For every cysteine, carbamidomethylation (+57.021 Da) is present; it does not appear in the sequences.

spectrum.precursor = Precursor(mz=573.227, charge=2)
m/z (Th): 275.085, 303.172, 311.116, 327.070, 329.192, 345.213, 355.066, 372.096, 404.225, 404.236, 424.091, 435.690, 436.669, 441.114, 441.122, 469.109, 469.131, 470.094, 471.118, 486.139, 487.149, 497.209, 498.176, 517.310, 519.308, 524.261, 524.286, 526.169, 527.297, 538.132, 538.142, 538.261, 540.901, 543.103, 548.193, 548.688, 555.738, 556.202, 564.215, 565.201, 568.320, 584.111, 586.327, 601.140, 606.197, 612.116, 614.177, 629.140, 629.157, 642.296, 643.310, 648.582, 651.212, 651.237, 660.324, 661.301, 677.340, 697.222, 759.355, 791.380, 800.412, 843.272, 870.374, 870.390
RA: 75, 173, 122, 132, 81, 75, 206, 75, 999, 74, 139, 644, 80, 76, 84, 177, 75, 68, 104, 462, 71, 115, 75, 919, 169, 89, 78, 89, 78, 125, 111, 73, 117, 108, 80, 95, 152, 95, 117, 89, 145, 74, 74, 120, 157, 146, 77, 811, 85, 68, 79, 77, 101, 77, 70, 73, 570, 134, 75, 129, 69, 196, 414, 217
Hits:
1. [-17.0265]-QY[+79.9663]NCLTQR, confident
Modifications: cyclisation to pyroglutamate on the N-terminus and phosphorylation on Y2 | Cleavages seen: 5 of 7 | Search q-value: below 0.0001 | Measured neutral mass: 1144.439 Da | Stretches of unproven order: Q1-Y2, Q7-R8
Explained peaks: 303.172 y2+, 327.070 a2+, 355.066 b2+, 404.225 y3+, 441.114 a3+, 469.109 b3+, 517.310 y4+, 564.215 precursor-H2O++, 612.116 b4-NH3+, 629.140 b4+, 660.324 y5-NH3+, 677.340 y5+, 791.380 y6+, 843.272 b6+

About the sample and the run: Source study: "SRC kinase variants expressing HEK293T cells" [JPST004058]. Species: Homo sapiens. Sample details: strain: HEK293T; material: cell lysate; extract: TiO2 phosphopeptide enrichment. enzyme=trypsin.